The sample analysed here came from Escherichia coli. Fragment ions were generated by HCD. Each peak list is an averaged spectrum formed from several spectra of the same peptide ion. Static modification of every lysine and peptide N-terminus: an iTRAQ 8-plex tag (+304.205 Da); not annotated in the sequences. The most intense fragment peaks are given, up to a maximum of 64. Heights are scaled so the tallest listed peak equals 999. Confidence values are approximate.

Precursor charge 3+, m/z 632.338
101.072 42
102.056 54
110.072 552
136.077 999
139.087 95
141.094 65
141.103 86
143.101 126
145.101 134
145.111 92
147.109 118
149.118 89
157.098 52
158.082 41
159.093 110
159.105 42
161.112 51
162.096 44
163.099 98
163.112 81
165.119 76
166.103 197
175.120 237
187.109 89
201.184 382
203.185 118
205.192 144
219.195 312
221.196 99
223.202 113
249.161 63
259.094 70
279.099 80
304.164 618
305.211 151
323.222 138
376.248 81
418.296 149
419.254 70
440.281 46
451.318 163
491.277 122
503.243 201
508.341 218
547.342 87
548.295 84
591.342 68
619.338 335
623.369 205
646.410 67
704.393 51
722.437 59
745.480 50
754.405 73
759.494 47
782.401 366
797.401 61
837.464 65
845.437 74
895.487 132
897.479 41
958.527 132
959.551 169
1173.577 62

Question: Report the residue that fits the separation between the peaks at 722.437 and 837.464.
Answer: Observed 115.027, residue mass 115.027, matched to aspartate (D).

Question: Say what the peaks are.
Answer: 136.077 immonium Y | 305.211 intact tag | 376.248 b1+ | 451.318 y1+ | 491.277 b2+ | 508.341 y2+ | 548.295 b3+ | 591.342 a4+ | 619.338 b4+ | 623.369 y3+ | 722.437 y4+ | 754.405 a5+ | 782.401 b5+ | 837.464 y5+ | 895.487 b6+ | 1173.577 b8+

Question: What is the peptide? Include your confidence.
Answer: ADGAYLYDVDGK
Estimated confidence: secure, 99%